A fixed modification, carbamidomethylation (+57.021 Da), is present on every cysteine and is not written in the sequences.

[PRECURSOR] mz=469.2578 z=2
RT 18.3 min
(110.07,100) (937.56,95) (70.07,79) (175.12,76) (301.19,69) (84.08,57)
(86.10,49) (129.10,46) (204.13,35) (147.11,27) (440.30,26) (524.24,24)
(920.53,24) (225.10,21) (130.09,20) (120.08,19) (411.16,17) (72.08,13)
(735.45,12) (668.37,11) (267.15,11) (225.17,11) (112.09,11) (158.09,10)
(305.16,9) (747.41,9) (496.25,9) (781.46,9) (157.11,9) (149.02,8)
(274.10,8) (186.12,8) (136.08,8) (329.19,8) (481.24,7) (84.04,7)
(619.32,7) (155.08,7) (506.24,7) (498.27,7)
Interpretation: HSGELLPGK
ID confidence: 0.99
Other possibilities: none in contention
Formula: C41H68N12O13 | Monoisotopic mass: 936.5029 Da | Mass error: -2.0 ppm | Explained intensity: 60% | Backbone bonds with an ion: 6 of 8 | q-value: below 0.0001 | From protein: DUF3421 domain-containing protein (A0A3Q0KSA4) | Location: 39-47 | Protein's organism: Schistosoma mansoni | Residues the ladder does not order: H1-S2, G3-E4
Assigned peaks:
Imm-P	70.07
Imm-E-H2O	84.04
Imm-K-NH3	84.08
Imm-L/I	86.10
Imm-H	110.07
y1-H2O+	129.10
y1-NH3+	130.09
y1+	147.11
internal PG	155.08
y2-H2O+	186.12
y2+	204.13
b2+	225.10
internal SGE	274.10
y3+	301.19
b4+	411.16
a5+	496.25
b5-H2O+	506.24
b5+	524.24
b6-H2O+	619.32

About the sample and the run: Sample organism: Schistosoma mansoni. Sample conditions: material: male head; time: adult, 45 days after mouse infection; sex: male. The digesting enzyme was trypsin.